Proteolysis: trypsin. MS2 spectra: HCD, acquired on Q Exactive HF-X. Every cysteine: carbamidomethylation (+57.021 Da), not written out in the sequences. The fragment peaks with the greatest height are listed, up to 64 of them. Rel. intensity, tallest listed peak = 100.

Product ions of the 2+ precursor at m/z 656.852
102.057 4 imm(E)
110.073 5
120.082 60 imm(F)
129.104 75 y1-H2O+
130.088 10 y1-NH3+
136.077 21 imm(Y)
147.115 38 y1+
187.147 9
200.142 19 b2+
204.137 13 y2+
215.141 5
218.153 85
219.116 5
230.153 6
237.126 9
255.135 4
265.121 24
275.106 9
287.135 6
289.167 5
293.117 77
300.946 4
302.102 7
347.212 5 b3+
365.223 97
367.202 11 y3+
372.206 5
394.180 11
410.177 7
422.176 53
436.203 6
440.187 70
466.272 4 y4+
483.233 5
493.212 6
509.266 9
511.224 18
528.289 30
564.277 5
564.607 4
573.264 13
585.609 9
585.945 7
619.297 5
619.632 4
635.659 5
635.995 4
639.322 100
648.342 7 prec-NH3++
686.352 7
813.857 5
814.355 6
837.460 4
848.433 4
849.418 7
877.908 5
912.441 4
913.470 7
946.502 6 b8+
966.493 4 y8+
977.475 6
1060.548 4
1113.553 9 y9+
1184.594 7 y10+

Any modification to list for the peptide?
No, none to report.

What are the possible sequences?
KAFEEIEVYGK (prob. 0.99)
Apparently also in the isolation window: LTKDDNSAFGAYLHM(+15.99)GGR, 3+, precursor 656.99. Ions: 215.141 (b2+), 289.167 (y3+), 436.203 (y4+), 573.264 (y5+), 686.352 (y6+), 849.418 (y7+), 977.475 (y9+)